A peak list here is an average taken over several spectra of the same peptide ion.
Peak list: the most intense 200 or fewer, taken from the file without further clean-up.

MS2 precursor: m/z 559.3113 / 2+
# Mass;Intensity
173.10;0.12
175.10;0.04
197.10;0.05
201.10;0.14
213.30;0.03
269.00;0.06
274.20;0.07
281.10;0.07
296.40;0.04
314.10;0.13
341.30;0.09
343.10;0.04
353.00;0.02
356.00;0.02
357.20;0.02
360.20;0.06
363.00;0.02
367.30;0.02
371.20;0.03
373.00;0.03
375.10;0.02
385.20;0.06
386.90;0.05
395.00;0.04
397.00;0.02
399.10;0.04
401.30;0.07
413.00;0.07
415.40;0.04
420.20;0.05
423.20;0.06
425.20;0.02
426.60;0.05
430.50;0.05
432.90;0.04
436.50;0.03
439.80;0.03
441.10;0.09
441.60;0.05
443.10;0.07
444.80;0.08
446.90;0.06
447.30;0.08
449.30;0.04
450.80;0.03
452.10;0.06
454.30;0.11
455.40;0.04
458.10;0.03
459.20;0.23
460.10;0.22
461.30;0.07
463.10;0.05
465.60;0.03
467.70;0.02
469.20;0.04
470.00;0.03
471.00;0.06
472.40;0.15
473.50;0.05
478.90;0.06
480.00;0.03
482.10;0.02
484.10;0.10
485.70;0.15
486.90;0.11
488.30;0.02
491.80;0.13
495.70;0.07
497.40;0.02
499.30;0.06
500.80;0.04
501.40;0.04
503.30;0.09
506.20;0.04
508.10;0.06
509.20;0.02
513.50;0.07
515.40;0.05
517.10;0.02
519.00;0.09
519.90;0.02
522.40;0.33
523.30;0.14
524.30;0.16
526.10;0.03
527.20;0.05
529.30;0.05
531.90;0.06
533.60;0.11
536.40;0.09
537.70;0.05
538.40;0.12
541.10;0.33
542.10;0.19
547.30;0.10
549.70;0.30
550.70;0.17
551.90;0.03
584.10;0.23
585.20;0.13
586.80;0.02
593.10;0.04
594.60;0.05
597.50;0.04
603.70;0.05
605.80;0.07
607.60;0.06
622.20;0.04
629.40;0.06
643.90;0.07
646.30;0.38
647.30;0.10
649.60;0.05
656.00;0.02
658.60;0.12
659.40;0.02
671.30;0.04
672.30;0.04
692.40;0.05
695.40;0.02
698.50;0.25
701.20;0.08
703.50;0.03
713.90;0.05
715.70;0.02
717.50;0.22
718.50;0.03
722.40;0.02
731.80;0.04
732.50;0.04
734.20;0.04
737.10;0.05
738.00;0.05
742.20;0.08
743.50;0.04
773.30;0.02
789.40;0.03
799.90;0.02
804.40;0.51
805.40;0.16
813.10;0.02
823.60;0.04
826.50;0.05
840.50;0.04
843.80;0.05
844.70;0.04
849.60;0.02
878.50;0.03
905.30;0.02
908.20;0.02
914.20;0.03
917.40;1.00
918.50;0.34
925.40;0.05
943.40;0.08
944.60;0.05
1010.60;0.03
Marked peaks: 175.10 y1 +R, 274.20 y2 +V, 646.30 y4 +WW, 717.50 y5 +A, 804.40 y6 +S, 917.40 y7 +I, 459.20 y7^2, 201.10 b2 +TV, 314.10 b3 +I, 401.30 b4 +S, 472.40 b5 +A, 943.40 b8 +WWV, 454.30 b5-18, 173.10 a2, 455.40 b5-18 iso1, 473.50 b5 iso1, 647.30 y4 iso1, 718.50 y5 iso1, 805.40 y6 iso1, 918.50 y7 iso1, 944.60 b8 iso1
Candidates, best first:
* TVISAWWVR: 0.99
Chemical formula: C54H80N14O12; From protein: Ribosome quality control complex subunit 2 (mtr1, Q9USN8); Species: Schizosaccharomyces pombe; Residues whose order the peaks leave open: T1-V2

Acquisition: The sample was prepared from Schizosaccharomyces pombe. Ion dissociation was performed by CID. Expect fragment mass errors of up to 0.5 m/z.